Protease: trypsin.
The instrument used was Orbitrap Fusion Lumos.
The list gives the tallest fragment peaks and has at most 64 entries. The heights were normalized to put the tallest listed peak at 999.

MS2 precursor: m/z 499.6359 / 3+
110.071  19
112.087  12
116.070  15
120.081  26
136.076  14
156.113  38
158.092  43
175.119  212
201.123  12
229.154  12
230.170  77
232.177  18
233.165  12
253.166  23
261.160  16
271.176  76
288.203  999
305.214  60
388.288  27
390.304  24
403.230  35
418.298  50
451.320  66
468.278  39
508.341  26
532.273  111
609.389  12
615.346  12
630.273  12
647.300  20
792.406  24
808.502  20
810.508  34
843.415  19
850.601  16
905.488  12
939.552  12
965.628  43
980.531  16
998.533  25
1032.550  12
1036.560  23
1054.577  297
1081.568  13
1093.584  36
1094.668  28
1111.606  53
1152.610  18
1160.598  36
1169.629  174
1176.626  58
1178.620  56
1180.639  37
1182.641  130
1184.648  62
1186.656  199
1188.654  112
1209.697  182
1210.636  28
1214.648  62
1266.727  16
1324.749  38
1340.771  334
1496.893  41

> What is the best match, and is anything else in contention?
1. (+304.21)-LK(+304.21)DEDLR, 99%

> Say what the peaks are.
112.087	imm R-NH3
158.092	y1-NH3
175.119	y1
271.176	y2-NH3
288.203	y2
305.214	cleaved tag
390.304	a1
403.230	y3
418.298	b1
532.273	y4
630.273	y5-NH3
647.300	y5
792.406	int K(+304.21)DED
850.601	b2
965.628	b3
1094.668	b4
1209.697	b5
1496.893	prec

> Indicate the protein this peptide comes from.
DnaJ homolog subfamily C member 10 (Dnajc10, Q9DC23), residues 87 to 93 (not unique: other genes encoding it, 1).

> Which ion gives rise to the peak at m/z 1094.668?
m/z 1094.668 = b4; the first 4 residues (LKDE), charge 1+.